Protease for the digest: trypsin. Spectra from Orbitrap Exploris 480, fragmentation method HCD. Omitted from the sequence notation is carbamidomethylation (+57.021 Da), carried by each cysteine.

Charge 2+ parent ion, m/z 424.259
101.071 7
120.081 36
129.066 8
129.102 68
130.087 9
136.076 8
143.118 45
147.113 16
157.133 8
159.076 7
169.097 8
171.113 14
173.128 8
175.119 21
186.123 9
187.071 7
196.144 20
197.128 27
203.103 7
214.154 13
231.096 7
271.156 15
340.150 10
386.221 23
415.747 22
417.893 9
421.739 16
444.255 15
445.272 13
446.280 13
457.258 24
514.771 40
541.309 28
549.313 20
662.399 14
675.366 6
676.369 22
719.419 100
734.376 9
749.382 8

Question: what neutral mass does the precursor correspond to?
846.503 Da, calculated as (m/z − 1.00728) × 2.

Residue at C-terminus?
It is arginine (R).

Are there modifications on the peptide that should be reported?
No, there is none to report.

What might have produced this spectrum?
KGINFIR
Est. probability: 0.99
Alternatives: none close

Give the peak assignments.
y(6)	719.419
imm(F)	120.081
p-NH3^2+	415.747
y(1)	175.119
y(4)	549.313
y(5)	662.399
b(2)	186.123
b(2)-NH3	169.097

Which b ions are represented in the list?
b2.